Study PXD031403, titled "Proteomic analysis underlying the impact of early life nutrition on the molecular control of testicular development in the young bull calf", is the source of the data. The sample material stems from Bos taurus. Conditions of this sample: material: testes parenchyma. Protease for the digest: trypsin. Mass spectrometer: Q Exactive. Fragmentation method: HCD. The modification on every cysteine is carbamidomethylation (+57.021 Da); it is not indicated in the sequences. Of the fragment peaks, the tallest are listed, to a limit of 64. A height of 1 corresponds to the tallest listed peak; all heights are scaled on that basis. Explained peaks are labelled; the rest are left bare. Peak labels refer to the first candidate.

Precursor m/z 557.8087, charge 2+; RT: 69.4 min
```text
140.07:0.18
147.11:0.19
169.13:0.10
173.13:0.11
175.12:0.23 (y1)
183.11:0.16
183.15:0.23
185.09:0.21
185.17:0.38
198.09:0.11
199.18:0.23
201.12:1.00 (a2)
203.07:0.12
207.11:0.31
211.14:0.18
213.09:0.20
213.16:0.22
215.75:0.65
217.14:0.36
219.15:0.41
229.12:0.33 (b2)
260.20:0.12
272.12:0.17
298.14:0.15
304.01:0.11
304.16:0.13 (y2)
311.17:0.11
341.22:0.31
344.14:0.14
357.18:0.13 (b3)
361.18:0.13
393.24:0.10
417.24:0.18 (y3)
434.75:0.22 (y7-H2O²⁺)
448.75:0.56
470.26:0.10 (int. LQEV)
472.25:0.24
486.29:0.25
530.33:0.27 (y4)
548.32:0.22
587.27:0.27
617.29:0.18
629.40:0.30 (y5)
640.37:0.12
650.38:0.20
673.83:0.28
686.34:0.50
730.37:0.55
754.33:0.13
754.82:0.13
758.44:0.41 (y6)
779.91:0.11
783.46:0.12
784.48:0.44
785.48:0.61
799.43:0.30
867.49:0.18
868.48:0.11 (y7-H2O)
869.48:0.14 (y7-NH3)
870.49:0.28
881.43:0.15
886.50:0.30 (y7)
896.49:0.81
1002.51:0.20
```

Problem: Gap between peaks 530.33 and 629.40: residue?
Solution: Subtraction gives 99.07, which matches the residue mass of valine (V) (99.07).

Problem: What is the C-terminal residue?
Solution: R = arginine.

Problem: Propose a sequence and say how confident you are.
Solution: DLQEVILER
Confidence in the match: 0.99
Competing matches: none close

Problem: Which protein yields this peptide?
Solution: Cytosolic iron-sulfur assembly component 3 (CIAO3, A4FV58), residues 348 to 356 (not unique: other genes encoding it, 1).

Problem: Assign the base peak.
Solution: Assignment for m/z 201.12: a2, i.e. the first 2 residues (DL), charge 1+, minus CO.

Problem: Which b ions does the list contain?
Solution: b2 and b3.